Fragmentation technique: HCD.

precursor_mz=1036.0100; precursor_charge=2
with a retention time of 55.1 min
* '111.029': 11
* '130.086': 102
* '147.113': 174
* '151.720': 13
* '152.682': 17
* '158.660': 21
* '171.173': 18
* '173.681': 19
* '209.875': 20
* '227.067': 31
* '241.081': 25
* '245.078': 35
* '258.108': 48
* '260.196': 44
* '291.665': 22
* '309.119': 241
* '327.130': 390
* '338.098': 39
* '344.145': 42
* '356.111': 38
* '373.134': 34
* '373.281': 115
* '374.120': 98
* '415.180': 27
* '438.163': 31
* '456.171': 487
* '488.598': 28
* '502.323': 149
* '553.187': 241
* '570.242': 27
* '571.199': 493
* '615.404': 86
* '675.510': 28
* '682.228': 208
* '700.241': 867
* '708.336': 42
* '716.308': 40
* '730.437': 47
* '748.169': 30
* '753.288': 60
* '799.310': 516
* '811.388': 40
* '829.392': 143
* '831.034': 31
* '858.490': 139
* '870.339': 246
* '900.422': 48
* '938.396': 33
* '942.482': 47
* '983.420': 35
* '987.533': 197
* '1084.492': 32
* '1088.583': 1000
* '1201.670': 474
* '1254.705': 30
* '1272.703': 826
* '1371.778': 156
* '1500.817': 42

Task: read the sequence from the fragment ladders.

Precursor m/z 1036.0100 at 2+ works out to 2070.005 Da neutral mass.

y ladder from the C-terminus, baseline water + proton = 19.018:
y1 147.113: +128.095 = K
y2 260.196: +113.083 = L/I
y3 373.281: +113.085 = L/I
y4 502.323: +129.042 = E
y5 615.404: +113.081 = L/I
y6 730.437: +115.033 = D
y7 858.490: +128.053 = Q
y8 987.533: +129.043 = E
y9 1088.583: +101.050 = T
y10 1201.670: +113.087 = L/I
y11 1272.703: +71.033 = A
y12 1371.778: +99.075 = V
y13 1500.817: +129.039 = E
Step from the last y ion to MH+: 570.20 = a gap of unknown composition

b ions, from the N-terminus, starting at a proton (1.007):
b ion 327.130: +326.123 = maybe Y + Y
b ion 456.171: +129.041 = E
b ion 571.199: +115.028 = D
b ion 700.241: +129.042 = E
b ion 799.310: +99.069 = V
b ion 870.339: +71.029 = A
b ion 983.420: +113.081 = L/I

Putting the steps together: [326.123]EDEVALTEQDLELLK. This is not a full sequence. Any L could be I.

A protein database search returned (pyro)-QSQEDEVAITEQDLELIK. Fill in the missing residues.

(pyro)-QSQ weighs 326.123, for the gap of 326.123.
Peptide mass: 2070.000 Da (calculated).

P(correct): 0.99
Fragment assignments: y_9 (1088.583); b_6 (700.241); y_11 (1272.703); b_7 (799.310); b_5 (571.199); b_4 (456.171); y_10 (1201.670); b_3 (327.130); b_8 (870.339); b_3-H2O (309.119); b_5-H2O (553.187); b_6-H2O (682.228); y_8 (987.533); y_1 (147.113); y_12 (1371.778); y_4 (502.323); y_7 (858.490); y_3 (373.281); y_1-NH3 (130.086); internal-EDE (374.120); y_5 (615.404); internal-QE (258.108); y_6 (730.437); y_2 (260.196); y_13 (1500.817); internal-DEV (344.145); internal-EDE-H2O (356.111); internal-ED (245.078); b_9 (983.420); internal-QED (373.134); b_4-H2O (438.163); internal-ED-H2O (227.067); y_11-H2O (1254.705); internal-DEVA (415.180)